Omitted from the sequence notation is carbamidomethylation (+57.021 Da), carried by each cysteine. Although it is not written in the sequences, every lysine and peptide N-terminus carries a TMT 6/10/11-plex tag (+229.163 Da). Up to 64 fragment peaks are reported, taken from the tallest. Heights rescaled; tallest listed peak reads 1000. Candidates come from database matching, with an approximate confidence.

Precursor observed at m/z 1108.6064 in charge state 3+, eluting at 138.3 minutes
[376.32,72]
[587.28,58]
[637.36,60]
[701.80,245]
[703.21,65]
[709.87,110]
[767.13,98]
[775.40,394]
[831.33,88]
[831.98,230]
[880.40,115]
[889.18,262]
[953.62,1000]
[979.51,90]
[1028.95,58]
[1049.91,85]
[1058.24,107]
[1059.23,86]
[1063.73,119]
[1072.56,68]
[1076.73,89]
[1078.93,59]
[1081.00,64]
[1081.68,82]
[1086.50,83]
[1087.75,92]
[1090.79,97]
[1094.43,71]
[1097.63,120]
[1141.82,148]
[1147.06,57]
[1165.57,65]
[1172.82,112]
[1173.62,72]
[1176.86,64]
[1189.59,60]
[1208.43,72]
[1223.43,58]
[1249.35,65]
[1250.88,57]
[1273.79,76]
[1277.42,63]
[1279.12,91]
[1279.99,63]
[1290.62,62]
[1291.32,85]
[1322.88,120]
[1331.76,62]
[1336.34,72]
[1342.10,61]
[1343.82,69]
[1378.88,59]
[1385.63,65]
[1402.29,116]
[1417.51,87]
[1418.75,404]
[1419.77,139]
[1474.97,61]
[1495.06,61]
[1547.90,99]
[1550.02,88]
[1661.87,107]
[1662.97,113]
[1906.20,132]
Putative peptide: KPLISFEEFINEPLNDVLEM[+15.9949]DK, probability 99%
Modifications: oxidation on M20
Molecular formula: C143[13C]12H246N29[15N]3O45S
Calculated monoisotopic mass: 3322.7979 Da
Precursor mass error: -0.2 ppm
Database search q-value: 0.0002
Neutral mass: 3322.797 Da
Residues the ladder does not order: P2-F6, P13-L14
Identified fragments: 953.62 b12^2+; 1418.75 y10; 775.40 b9^2+; 889.18 b11^2+; 701.80 b8^2+; 1419.77 y10 isotope; 1906.20 b12; 880.40 y5; 709.87 y10^2+; 1661.87 y12; 1547.90 y11; 1090.79 y16^2+; 1279.12 b18^2+; 979.51 y6; 1550.02 b9; 831.33 y12^2+; 1417.51 b20^2+; 1081.68 y16-H2O^2+; 1273.79 b7; 1208.43 y8; 376.32 y1; 1094.43 y7; 1343.82 b19^2+; 1474.97 b21^2+; 637.36 b7^2+; 587.28 b1

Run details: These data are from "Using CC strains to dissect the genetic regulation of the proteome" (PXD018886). The material is from Mus musculus. The sample: material: liver; strain: Collaborative Cross inbred strains (mixed); mixed: 10 Collaborative Cross mice of both sexes plus pooled reference channel. The sample was digested using trypsin. Fragmentation was carried out by CID, with Orbitrap Fusion Lumos as the instrument. Expect fragment mass errors of up to 0.5 m/z.